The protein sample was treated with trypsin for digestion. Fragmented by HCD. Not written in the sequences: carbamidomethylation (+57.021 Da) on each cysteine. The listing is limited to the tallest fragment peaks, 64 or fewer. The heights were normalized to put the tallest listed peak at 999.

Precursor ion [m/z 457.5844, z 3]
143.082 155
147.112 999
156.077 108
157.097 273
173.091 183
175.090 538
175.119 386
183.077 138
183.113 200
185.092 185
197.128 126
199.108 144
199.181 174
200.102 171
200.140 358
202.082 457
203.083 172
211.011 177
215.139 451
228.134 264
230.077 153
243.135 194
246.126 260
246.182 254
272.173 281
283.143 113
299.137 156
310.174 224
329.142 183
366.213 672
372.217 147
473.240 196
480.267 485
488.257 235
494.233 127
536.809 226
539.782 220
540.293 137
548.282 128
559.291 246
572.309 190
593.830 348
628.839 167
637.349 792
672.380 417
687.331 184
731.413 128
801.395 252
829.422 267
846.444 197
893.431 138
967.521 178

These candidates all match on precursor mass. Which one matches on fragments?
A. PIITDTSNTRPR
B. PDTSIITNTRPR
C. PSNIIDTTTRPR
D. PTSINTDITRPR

Candidate C, PSNIIDTTTRPR. The matched b and y ions number 4 for A, 3 for B, 11 for C and 4 for D.

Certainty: 0.99
Fragment ions: a2 157.10, y1 175.12, b2 185.09, y2 272.17, b3 299.14, y6++ 366.21, y8++ 480.27, y9++ 536.81, y10++ 593.83, y11-NH3++ 628.84, y11++ 637.35, y6 731.41, y7-NH3 829.42, y7 846.44